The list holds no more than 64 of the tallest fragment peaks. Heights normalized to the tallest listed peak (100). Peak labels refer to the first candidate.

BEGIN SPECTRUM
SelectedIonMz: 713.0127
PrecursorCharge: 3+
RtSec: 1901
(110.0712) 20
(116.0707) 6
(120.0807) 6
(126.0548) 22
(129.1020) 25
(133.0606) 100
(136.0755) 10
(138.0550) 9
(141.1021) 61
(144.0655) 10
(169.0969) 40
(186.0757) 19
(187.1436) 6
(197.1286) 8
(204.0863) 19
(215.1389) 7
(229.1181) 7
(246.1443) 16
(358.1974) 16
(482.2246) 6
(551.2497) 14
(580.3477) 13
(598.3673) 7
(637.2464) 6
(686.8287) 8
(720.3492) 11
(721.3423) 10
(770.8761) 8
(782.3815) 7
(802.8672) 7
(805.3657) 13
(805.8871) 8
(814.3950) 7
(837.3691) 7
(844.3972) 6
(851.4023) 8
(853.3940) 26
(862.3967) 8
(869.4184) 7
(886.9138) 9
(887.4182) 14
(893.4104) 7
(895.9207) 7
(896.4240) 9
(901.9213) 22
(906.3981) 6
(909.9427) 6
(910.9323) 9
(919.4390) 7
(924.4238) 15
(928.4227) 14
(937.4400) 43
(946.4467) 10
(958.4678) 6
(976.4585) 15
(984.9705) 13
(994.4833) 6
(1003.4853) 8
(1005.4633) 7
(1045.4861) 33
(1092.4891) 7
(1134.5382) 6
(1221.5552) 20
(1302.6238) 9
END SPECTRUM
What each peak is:
ion	m/z
y1	133.0606
y2	246.1443
y18++	984.9705
b2	169.0969
b10	1005.4633
b11	1092.4891
b13	1302.6238
b14++	720.3492
b15++	770.8761
b16++	814.3950
b17++	895.9207
b18++	946.4467
y2-NH3	229.1181
y18-NH3++	976.4585
b17-H2O++	886.9138
b18-H2O++	937.4400
a2	141.1021
internal TL-CO	187.1436
internal TL-H2O	197.1286
internal TL	215.1389
internal PPTAD	482.2246
immonium H	110.0712
immonium Y	136.0755
b17-H2O++ isotope	887.4182
b17++ isotope	896.4240
Assignment: APPTADHDSISPLHTSYTLN (0.99)
Calculated monoisotopic mass: 2136.0124 Da | Mass error: +1.8 ppm | Intensity explained: 50% | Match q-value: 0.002 | Protein: Ankyrin-3-like (LOC103505993, A0A3Q0IL42) | Observed mass: 2136.016 Da | Order not fixed by the main ion series: A1-P2, P3-I10, P12-L13

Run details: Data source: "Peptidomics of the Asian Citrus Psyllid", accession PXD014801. The sample was sourced from Diaphorina citri. A protease was not used on the sample before the peptides were measured. The measurements were made on Orbitrap Fusion Lumos.